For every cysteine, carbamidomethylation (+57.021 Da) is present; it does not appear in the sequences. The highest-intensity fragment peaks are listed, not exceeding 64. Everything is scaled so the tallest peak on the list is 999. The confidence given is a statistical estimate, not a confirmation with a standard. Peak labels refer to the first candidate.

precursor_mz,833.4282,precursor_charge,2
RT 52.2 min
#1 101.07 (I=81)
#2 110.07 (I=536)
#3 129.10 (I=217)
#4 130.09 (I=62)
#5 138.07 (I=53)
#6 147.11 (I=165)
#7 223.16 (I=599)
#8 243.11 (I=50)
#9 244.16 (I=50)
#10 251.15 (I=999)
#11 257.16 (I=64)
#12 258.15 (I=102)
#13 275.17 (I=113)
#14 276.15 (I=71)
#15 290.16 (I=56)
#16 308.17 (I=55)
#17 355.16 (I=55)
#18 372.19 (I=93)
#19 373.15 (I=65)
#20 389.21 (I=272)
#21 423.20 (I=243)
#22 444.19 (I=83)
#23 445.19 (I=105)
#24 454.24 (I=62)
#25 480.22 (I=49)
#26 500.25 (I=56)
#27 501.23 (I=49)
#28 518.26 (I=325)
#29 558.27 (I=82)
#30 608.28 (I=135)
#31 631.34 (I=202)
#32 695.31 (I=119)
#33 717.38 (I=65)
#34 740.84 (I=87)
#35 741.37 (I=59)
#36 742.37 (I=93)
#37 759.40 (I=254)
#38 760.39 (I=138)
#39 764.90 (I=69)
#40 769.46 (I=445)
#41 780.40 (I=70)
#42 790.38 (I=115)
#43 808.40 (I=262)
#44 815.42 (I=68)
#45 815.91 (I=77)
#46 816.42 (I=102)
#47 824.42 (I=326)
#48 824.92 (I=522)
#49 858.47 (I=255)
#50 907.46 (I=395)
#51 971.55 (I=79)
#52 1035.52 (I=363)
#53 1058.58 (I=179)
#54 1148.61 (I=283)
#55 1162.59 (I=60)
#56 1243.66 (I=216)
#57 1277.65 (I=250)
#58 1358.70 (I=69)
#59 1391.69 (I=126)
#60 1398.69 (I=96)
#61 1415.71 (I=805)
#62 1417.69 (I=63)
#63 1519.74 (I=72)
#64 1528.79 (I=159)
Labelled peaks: 147.11 is y1+; 275.17 is y2+; 389.21 is y3+; 518.26 is y4+; 631.34 is y5+; 759.40 is y6+; 858.47 is y7+; 971.55 is y8+; 1058.58 is y9+; 1243.66 is y11+; 1358.70 is y12+; 1415.71 is y13+; 1528.79 is y14+; 764.90 is y14++; 251.15 is b2+; 308.17 is b3+; 423.20 is b4+; 480.22 is b5+; 608.28 is b6+; 695.31 is b7+; 808.40 is b8+; 907.46 is b9+; 454.24 is b9++; 1035.52 is b10+; 1148.61 is b11+; 1277.65 is b12+; 1391.69 is b13+; 1519.74 is b14+; 129.10 is y1-H2O+; 130.09 is y1-NH3+; 257.16 is y2-H2O+; 258.15 is y2-NH3+; 500.25 is y4-H2O+; 501.23 is y4-NH3+; 742.37 is y6-NH3+; 1398.69 is y13-NH3+; 290.16 is b3-H2O+; 790.38 is b8-H2O+; 223.16 is a2+; 780.40 is a8+; 824.42 is prec-H2O++; 824.92 is prec-NH3++; 243.11 is int. NQ; 101.07 is imm. Q; 110.07 is imm. H
Assignment: HLGDGQSIVQIENQK
Match confidence: almost certain, 99%
Runners-up: none in contention
Calculated monoisotopic mass: 1664.8482 Da | Precursor error: -3.8 ppm | Share of listed intensity explained: 84% | Bonds covered: 14 of 14 | Neutral mass: 1664.842 Da | Residues the ladder does not order: none

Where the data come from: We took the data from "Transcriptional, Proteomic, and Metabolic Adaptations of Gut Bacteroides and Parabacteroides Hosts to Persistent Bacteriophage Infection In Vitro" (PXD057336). The protein sample was treated with trypsin for digestion. Instrument: Orbitrap Exploris 480; fragmentation: HCD.